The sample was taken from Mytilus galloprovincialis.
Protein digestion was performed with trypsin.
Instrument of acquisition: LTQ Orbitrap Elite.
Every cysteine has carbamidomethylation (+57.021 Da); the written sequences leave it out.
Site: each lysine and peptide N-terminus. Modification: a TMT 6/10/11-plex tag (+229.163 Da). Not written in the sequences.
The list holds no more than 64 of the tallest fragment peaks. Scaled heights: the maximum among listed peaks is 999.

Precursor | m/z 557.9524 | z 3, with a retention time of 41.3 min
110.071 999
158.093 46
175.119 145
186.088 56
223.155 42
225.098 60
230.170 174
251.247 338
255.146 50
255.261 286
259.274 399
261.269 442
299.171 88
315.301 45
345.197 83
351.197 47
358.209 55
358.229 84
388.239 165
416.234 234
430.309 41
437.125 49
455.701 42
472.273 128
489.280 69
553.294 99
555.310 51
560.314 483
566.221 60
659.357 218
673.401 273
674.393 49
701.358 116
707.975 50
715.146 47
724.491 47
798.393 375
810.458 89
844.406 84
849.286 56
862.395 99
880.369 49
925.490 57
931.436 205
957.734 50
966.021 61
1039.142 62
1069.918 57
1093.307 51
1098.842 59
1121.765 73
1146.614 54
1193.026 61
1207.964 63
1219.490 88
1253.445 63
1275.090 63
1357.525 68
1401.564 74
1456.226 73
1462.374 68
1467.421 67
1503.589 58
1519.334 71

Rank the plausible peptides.
QNM[Oxidation]QDHIANISR, high, 99%

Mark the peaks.
110.071 is immonium H, 158.093 is y1-NH3, 175.119 is y1, 230.170 is tag ion, 299.171 is internal-IAN, 358.209 is y3-NH3, 358.229 is b1, 472.273 is b2, 489.280 is y4, 555.310 is b3-CH4SO, 560.314 is y5, 673.401 is y6, 798.393 is b5-CH4SO, 810.458 is y7, 862.395 is b5, 925.490 is y8

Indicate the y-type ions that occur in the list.
y1, y4, y5, y6, y7 and y8.